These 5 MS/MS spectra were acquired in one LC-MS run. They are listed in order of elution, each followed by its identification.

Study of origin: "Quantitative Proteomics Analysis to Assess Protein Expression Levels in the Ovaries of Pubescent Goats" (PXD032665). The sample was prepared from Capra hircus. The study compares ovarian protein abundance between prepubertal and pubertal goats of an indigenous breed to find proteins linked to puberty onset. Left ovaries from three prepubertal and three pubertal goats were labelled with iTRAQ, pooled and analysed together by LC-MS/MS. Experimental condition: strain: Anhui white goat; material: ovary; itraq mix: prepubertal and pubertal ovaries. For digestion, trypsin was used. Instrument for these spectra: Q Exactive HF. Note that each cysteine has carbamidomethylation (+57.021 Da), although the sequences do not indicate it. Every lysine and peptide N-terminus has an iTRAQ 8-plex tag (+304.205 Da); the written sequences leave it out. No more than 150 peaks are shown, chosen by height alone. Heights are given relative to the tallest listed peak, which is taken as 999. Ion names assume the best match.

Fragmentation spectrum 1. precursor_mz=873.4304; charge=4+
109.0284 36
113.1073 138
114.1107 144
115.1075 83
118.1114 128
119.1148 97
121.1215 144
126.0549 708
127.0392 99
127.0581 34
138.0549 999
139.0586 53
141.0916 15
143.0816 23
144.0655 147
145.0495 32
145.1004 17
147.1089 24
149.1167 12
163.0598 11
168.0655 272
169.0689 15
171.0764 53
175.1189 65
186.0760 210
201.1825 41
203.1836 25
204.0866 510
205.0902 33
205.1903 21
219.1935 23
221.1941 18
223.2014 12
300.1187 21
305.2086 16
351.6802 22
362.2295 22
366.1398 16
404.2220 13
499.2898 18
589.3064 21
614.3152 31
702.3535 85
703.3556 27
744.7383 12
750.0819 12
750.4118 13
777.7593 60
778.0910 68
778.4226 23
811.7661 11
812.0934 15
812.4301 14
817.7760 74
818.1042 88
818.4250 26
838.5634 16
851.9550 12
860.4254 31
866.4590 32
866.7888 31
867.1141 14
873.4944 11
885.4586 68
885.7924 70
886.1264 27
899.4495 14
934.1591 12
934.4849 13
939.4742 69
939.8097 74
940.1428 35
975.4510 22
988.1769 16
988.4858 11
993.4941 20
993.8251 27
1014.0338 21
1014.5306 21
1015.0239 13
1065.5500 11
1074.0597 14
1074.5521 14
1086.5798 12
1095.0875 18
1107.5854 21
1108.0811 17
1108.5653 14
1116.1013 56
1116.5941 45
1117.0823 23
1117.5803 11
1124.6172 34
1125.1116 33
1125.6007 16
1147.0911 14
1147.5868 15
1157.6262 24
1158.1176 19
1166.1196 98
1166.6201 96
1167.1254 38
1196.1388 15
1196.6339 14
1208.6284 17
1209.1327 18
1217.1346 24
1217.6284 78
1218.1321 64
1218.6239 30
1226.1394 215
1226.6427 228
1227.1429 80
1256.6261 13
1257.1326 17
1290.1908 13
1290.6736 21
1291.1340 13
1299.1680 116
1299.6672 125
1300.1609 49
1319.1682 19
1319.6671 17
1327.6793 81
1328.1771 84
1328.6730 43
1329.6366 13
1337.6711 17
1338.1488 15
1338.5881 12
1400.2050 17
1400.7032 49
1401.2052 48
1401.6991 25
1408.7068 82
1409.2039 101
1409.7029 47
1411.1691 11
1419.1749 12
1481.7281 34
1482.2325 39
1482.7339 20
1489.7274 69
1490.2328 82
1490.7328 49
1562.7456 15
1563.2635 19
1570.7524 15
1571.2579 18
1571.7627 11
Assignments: [(113.1073, "reporter ion"), (114.1107, "reporter ion"), (115.1075, "reporter ion"), (118.1114, "reporter ion"), (119.1148, "reporter ion"), (121.1215, "reporter ion"), (138.0549, "HexNAc fragment oxonium"), (139.0586, "HexNAc fragment oxonium M+1"), (144.0655, "HexNAc fragment oxonium"), (168.0655, "HexNAc-2H2O oxonium"), (169.0689, "HexNAc-2H2O oxonium M+1"), (175.1189, "y1"), (186.0760, "HexNAc-H2O oxonium"), (204.0866, "HexNAc oxonium"), (205.0902, "HexNAc oxonium M+1"), (366.1398, "HexHexNAc oxonium"), (750.0819, "Y0³⁺"), (750.4118, "Y0³⁺ M+1"), (817.7760, "Y1³⁺"), (818.1042, "Y1³⁺ M+1"), (838.5634, "b2"), (866.4590, "Y1+Fuc³⁺"), (866.7888, "Y1+Fuc³⁺ M+1"), (885.4586, "Y2³⁺"), (885.7924, "Y2³⁺ M+1"), (886.1264, "Y2³⁺ M+2"), (899.4495, "y7"), (934.1591, "Y2+Fuc³⁺"), (939.4742, "Y3³⁺"), (939.8097, "Y3³⁺ M+1"), (940.1428, "Y3³⁺ M+2"), (993.4941, "Y4³⁺"), (993.8251, "Y4³⁺ M+1"), (1124.6172, "Y0²⁺"), (1125.1116, "Y0²⁺ M+1"), (1226.1394, "Y1²⁺"), (1226.6427, "Y1²⁺ M+1"), (1227.1429, "Y1²⁺ M+2"), (1299.1680, "Y1+Fuc²⁺"), (1299.6672, "Y1+Fuc²⁺ M+1"), (1300.1609, "Y1+Fuc²⁺ M+2"), (1327.6793, "Y2²⁺"), (1328.1771, "Y2²⁺ M+1"), (1328.6730, "Y2²⁺ M+2"), (1400.7032, "Y2+Fuc²⁺"), (1401.2052, "Y2+Fuc²⁺ M+1"), (1401.6991, "Y2+Fuc²⁺ M+2"), (1408.7068, "Y3²⁺"), (1409.2039, "Y3²⁺ M+1"), (1409.7029, "Y3²⁺ M+2"), (1489.7274, "Y4²⁺"), (1490.2328, "Y4²⁺ M+1"), (1490.7328, "Y4²⁺ M+2"), (1570.7524, "Y5²⁺"), (1571.2579, "Y5²⁺ M+1"), (1571.7627, "Y5²⁺ M+2")]
Suggested sequence: TKPREEQFN[+1241.4545]STFR with an M+1 precursor (confidence 90%)
Molecular formula: C133[13C]14H237N31[15N]2O63
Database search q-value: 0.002

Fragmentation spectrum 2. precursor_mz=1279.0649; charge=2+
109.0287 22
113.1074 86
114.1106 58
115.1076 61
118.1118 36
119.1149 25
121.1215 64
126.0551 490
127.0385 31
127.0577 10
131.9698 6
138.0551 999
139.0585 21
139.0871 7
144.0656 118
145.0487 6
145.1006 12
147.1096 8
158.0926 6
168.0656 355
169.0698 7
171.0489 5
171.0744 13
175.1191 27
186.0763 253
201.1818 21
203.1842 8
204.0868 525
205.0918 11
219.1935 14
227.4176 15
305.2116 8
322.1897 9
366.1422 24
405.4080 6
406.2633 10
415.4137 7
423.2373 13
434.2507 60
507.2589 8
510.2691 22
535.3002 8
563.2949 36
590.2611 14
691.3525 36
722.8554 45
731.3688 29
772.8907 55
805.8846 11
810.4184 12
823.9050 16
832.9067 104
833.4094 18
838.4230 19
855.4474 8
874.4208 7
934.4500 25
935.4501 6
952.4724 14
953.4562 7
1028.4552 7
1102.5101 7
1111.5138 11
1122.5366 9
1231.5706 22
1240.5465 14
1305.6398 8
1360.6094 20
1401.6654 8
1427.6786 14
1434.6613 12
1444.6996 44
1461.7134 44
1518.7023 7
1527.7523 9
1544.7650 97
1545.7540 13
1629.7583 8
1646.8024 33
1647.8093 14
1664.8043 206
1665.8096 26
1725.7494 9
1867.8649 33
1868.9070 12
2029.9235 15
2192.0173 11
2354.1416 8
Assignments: [(113.1074, "reporter ion"), (114.1106, "reporter ion"), (115.1076, "reporter ion"), (118.1118, "reporter ion"), (119.1149, "reporter ion"), (121.1215, "reporter ion"), (138.0551, "HexNAc fragment oxonium"), (139.0585, "HexNAc fragment oxonium M+1"), (144.0656, "HexNAc fragment oxonium"), (168.0656, "HexNAc-2H2O oxonium"), (169.0698, "HexNAc-2H2O oxonium M+1"), (175.1191, "y1"), (186.0763, "HexNAc-H2O oxonium"), (204.0868, "HexNAc oxonium"), (205.0918, "HexNAc oxonium M+1"), (305.2116, "whole tag"), (366.1422, "HexHexNAc oxonium"), (406.2633, "a1"), (423.2373, "y3"), (434.2507, "b1"), (510.2691, "y4"), (563.2949, "b2"), (691.3525, "b3"), (731.3688, "Y0²⁺"), (832.9067, "Y1²⁺"), (833.4094, "Y1²⁺ M+1"), (838.4230, "b4"), (934.4500, "b5-H2O"), (935.4501, "b5-H2O M+1"), (952.4724, "b5"), (1461.7134, "Y0"), (1664.8043, "Y1"), (1665.8096, "Y1 M+1"), (1867.8649, "Y2"), (2029.9235, "Y3"), (2192.0173, "Y4")]
Suggested sequence: EEQFN[+1095.3966]STFR (confidence 90%)
Molecular formula: C99[13C]7H165N20[15N]O51
Mass error: -0.6 ppm
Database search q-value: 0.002

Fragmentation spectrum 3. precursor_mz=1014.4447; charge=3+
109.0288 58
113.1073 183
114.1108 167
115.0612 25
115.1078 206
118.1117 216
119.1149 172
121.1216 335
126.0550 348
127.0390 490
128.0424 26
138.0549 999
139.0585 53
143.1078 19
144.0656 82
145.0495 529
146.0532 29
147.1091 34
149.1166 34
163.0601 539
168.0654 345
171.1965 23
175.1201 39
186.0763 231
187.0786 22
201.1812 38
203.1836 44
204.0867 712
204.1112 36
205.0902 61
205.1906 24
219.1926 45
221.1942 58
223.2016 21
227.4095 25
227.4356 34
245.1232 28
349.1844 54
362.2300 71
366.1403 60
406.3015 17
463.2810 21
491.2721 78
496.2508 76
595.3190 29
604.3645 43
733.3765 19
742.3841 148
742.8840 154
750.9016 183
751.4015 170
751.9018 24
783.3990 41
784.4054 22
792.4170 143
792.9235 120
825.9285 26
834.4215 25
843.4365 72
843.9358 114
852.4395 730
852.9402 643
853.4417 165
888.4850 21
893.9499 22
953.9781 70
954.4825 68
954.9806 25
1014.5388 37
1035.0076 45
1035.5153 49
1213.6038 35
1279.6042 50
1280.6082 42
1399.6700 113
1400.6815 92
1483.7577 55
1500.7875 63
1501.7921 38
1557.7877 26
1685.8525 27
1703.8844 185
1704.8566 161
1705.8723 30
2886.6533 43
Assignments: [(113.1073, "reporter ion"), (114.1108, "reporter ion"), (115.1078, "reporter ion"), (118.1117, "reporter ion"), (119.1149, "reporter ion"), (121.1216, "reporter ion"), (138.0549, "HexNAc fragment oxonium"), (139.0585, "HexNAc fragment oxonium M+1"), (144.0656, "HexNAc fragment oxonium"), (168.0654, "HexNAc-2H2O oxonium"), (175.1201, "y1"), (186.0763, "HexNAc-H2O oxonium"), (187.0786, "HexNAc-H2O oxonium M+1"), (204.0867, "HexNAc oxonium"), (205.0902, "HexNAc oxonium M+1"), (245.1232, "y2-NH3"), (349.1844, "y3"), (362.2300, "b1"), (366.1403, "HexHexNAc oxonium"), (463.2810, "a2"), (491.2721, "b2"), (496.2508, "y4"), (595.3190, "y5"), (604.3645, "b3"), (750.9016, "Y0²⁺"), (751.4015, "Y0²⁺ M+1"), (751.9018, "Y0²⁺ M+2"), (783.3990, "y7"), (784.4054, "y7 M+1"), (852.4395, "Y1²⁺"), (852.9402, "Y1²⁺ M+1"), (853.4417, "Y1²⁺ M+2"), (888.4850, "b6-H2O"), (953.9781, "Y2²⁺"), (954.4825, "Y2²⁺ M+1"), (954.9806, "Y2²⁺ M+2"), (1035.0076, "Y3²⁺"), (1035.5153, "Y3²⁺ M+1"), (1500.7875, "Y0"), (1501.7921, "Y0 M+1"), (1703.8844, "Y1")]
Suggested sequence: GELN[+1540.5285]STVFSSR (confidence 90%)
Molecular formula: C115[13C]7H201N20[15N]O67
Mass error: -1.6 ppm
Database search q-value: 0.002

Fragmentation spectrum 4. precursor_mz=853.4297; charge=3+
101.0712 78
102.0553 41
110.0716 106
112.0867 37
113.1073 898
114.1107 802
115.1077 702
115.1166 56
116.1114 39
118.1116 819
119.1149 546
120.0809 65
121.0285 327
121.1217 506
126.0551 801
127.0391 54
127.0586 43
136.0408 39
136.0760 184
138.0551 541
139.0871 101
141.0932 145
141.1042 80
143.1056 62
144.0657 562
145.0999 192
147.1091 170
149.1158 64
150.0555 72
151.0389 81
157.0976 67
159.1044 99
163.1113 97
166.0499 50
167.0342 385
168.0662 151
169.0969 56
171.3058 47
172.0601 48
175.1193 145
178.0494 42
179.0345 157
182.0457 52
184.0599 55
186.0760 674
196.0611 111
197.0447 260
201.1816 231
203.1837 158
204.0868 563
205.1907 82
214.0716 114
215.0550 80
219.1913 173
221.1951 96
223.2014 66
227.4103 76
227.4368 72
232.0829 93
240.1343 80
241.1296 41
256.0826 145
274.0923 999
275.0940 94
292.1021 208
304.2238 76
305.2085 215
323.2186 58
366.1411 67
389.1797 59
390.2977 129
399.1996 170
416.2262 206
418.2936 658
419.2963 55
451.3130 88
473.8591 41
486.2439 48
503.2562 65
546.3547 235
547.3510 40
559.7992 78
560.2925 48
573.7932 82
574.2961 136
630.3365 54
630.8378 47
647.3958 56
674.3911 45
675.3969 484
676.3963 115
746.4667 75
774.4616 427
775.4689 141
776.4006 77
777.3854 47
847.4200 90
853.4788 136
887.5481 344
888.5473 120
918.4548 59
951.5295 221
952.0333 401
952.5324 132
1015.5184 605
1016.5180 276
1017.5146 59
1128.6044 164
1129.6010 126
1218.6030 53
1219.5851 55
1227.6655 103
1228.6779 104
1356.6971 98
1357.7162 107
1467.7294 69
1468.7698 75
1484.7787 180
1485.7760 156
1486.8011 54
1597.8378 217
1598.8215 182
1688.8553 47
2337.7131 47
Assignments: [(101.0712, "imm Q"), (102.0553, "imm E"), (112.0867, "imm R-NH3"), (113.1073, "reporter ion"), (114.1107, "reporter ion"), (115.1077, "reporter ion"), (115.1166, "reporter ion"), (116.1114, "reporter ion"), (118.1116, "reporter ion"), (119.1149, "reporter ion"), (121.1217, "reporter ion"), (138.0551, "HexNAc fragment oxonium"), (144.0657, "HexNAc fragment oxonium"), (168.0662, "HexNAc-2H2O oxonium"), (169.0969, "internal PA"), (175.1193, "y1"), (186.0760, "HexNAc-H2O oxonium"), (204.0868, "HexNAc oxonium"), (240.1343, "internal PAA"), (274.0923, "NeuAc-H2O oxonium"), (275.0940, "NeuAc-H2O oxonium M+1"), (292.1021, "NeuAc oxonium"), (366.1411, "HexHexNAc oxonium"), (390.2977, "a1"), (399.1996, "y4-NH3"), (416.2262, "y4"), (418.2936, "b1"), (419.2963, "b1 M+1"), (503.2562, "y5"), (546.3547, "b2"), (574.2961, "y6"), (647.3958, "a3"), (675.3969, "b3"), (676.3963, "b3 M+1"), (746.4667, "a4"), (774.4616, "b4"), (775.4689, "b4 M+1"), (776.4006, "y8"), (847.4200, "y9"), (887.5481, "b5"), (888.5473, "b5 M+1"), (918.4548, "y10"), (951.5295, "Y0²⁺"), (952.0333, "Y0²⁺ M+1"), (952.5324, "Y0²⁺ M+2"), (1015.5184, "y11"), (1016.5180, "y11 M+1"), (1017.5146, "y11 M+2"), (1128.6044, "y12"), (1129.6010, "y12 M+1"), (1227.6655, "y13"), (1228.6779, "y13 M+1"), (1356.6971, "y14"), (1467.7294, "y15-NH3"), (1484.7787, "y15"), (1485.7760, "y15 M+1")]
Suggested sequence: IQEVLPAATTASPGSR, carrying O-linked sugar of composition HexNAc1Hex1NeuAc1 (+656.228 Da) at an undetermined site (confidence 90%)

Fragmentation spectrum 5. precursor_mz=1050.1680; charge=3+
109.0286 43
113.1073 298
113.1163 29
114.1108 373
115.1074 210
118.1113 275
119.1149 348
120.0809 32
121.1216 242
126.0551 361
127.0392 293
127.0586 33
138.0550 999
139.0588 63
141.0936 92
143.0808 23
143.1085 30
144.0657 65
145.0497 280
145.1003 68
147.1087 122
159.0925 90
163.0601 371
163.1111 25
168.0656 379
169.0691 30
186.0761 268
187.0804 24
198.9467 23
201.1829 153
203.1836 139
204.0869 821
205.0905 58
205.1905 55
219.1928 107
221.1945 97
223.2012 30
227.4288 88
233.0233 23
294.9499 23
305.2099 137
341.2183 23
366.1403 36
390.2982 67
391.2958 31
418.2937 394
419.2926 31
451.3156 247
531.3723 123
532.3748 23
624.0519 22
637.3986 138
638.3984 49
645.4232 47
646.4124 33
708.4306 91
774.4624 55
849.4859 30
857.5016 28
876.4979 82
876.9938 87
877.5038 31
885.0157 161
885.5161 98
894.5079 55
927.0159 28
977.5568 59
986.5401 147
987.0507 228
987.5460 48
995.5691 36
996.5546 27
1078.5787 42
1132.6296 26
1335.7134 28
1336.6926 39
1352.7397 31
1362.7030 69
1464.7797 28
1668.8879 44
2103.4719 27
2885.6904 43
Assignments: [(113.1073, "reporter ion"), (113.1163, "reporter ion"), (114.1108, "reporter ion"), (115.1074, "reporter ion"), (118.1113, "reporter ion"), (119.1149, "reporter ion"), (121.1216, "reporter ion"), (138.0550, "HexNAc fragment oxonium"), (139.0588, "HexNAc fragment oxonium M+1"), (144.0657, "HexNAc fragment oxonium"), (159.0925, "imm W"), (168.0656, "HexNAc-2H2O oxonium"), (169.0691, "HexNAc-2H2O oxonium M+1"), (186.0761, "HexNAc-H2O oxonium"), (187.0804, "HexNAc-H2O oxonium M+1"), (204.0869, "HexNAc oxonium"), (205.0905, "HexNAc oxonium M+1"), (305.2099, "whole tag"), (366.1403, "HexHexNAc oxonium"), (390.2982, "a1"), (418.2937, "b1"), (451.3156, "y1"), (531.3723, "b2"), (532.3748, "b2 M+1"), (637.3986, "y2"), (638.3984, "y2 M+1"), (645.4232, "b3"), (708.4306, "y3"), (774.4624, "b4"), (857.5016, "b5-H2O"), (876.4979, "y4-H2O"), (877.5038, "y4-H2O M+1"), (885.0157, "Y0²⁺"), (885.5161, "Y0²⁺ M+1"), (894.5079, "y4"), (977.5568, "y5-H2O"), (986.5401, "Y1²⁺"), (995.5691, "y5"), (1132.6296, "b7")]
Suggested sequence: IIN[+1378.4757]ETWAWK with an M+1 precursor (confidence 90%)
Molecular formula: C122[13C]14H215N21[15N]2O60
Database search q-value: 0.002